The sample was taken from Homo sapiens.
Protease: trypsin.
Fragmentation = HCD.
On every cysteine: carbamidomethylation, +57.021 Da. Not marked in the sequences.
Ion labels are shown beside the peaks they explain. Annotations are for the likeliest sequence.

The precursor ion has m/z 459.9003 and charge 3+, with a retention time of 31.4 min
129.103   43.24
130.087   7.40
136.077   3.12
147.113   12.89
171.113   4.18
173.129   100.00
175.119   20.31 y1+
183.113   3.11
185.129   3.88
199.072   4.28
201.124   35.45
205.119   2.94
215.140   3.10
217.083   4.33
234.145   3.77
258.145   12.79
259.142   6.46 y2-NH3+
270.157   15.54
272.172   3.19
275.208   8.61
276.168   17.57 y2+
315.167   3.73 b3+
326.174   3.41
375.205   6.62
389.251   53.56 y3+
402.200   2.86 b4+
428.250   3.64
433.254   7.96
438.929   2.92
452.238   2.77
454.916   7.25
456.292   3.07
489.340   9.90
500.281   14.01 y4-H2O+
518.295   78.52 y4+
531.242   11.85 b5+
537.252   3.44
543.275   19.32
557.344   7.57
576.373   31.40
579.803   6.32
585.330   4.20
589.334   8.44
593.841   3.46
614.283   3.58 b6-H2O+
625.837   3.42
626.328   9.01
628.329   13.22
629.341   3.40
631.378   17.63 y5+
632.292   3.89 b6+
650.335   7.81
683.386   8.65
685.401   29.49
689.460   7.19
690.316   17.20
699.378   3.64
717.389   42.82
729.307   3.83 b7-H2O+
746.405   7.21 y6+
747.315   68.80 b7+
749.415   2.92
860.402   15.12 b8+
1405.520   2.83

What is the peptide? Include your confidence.
KGESQ[+0.9840]TDIEITR
Probability: 0.99
Lower-ranked matches: n/a